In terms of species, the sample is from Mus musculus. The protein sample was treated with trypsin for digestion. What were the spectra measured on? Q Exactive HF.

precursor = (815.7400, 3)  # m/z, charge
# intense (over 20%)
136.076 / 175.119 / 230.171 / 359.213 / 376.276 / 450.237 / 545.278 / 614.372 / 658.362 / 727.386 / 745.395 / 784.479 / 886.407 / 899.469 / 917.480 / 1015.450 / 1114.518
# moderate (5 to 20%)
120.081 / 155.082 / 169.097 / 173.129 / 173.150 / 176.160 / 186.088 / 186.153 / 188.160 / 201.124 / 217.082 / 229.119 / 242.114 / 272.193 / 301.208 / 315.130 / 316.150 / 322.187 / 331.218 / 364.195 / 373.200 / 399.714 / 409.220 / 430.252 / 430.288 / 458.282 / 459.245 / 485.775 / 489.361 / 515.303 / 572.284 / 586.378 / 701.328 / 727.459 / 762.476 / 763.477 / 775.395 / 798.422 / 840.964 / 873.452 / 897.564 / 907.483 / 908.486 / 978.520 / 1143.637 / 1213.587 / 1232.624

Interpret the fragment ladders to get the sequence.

The precursor m/z of 815.7400 at charge 3+ translates to a neutral mass of 2444.198 Da.

y fragments, read from the C-terminus, starting with one water and one proton (19.018):
y1 175.119: +156.101 = R
y2 322.187: +147.068 = F
y3 409.220: +87.033 = S
y4 572.284: +163.064 = Y
y5 701.328: +129.044 = E
y7 886.407: +185.079 = perhaps A + N, or G + Q (order unknown)
y8 1015.450: +129.043 = E
y9 1114.518: +99.068 = V
y10 1213.587: +99.069 = V
From the last y ion up to MH+: 1231.62 = unidentified residues

b series read N-terminus first; origin at a proton (1.007):
b1 301.208: +300.201 = A with the terminal +229.16
b2 430.252: +129.044 = E
b3 545.278: +115.026 = D
b4 658.362: +113.084 = L/I
b5 745.395: +87.033 = S
b7 917.480: +172.085 = perhaps A + T (order unknown)
b 1232.624: +315.144 = unidentified residues

Together the steps give [+229.1629]-AEDLS(172.085 Da)(315.144 Da)VVE(185.079 Da)EYSFR, with each open stretch written as its mass. Each L may be isoleucine.

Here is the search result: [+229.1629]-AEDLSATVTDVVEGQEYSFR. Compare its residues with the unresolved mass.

- AT: calculated 172.085, observed 172.085
- VTD: calculated 315.143, observed 315.144
- GQ: calculated 185.080, observed 185.079
Peptide mass: 2444.191 Da (calculated).

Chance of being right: 99%
Assigned peaks:
120.081  imm(F)
136.076  imm(Y)
173.129  int(LS-CO)
175.119  y1
186.088  int(GQ)
201.124  int(LS)
217.082  int(TD)
229.119  int(DL)
230.171  whole tag
301.208  b1
315.130  int(EGQ)
316.150  int(DLS)
322.187  y2
409.220  y3
430.252  b2
545.278  b3
572.284  y4
658.362  b4
701.328  y5
727.386  b5-H2O
745.395  b5
798.422  b6-H2O
886.407  y7
899.469  b7-H2O
917.480  b7
1015.450  y8
1114.518  y9
1213.587  y10
1232.624  b10